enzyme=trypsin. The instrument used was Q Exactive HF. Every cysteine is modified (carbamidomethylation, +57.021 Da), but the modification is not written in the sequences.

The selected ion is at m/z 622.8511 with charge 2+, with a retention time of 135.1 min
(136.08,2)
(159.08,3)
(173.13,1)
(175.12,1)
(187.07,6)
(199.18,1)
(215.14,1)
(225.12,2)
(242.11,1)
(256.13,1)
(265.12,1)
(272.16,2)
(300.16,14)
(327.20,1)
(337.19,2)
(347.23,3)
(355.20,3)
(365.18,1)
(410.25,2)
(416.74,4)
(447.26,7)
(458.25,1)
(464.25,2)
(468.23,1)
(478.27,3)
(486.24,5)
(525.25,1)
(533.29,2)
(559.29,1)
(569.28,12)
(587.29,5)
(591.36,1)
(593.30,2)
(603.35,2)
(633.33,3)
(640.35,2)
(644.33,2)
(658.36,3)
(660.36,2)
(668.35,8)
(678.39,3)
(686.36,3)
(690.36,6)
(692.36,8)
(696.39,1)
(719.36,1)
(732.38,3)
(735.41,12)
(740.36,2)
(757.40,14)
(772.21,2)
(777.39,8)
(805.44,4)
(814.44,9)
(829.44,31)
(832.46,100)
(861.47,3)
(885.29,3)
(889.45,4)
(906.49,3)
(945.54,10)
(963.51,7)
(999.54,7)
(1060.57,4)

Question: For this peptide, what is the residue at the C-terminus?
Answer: K = lysine.

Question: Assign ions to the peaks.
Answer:
y3+ +TVK: 347.23
y4+ +M: 478.27
y5+ +L: 591.36
y6+ +S: 678.39
y7+ +G: 735.41
y8+ +P: 832.46
y8++: 416.74
y9+ +I: 945.54
b2+ +GE: 187.07
b3+ +I: 300.16
y8-H2O+: 814.44
a3+: 272.16
int PGS: 242.11
int IPGS: 355.20
int PGSLM: 486.24
int PGSLMT: 587.29

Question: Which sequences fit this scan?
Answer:
* GEIIPGSLMTVK	high

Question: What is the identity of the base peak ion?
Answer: m/z 832.46 represents y8+, namely the last 8 residues (PGSLMTVK), charge 1+.

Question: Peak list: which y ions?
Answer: y3, y4, y5, y6, y7, y8 and y9.

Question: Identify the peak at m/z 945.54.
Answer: The annotation at m/z 945.54 is y9+, which stands for the last 9 residues (IPGSLMTVK), charge 1+.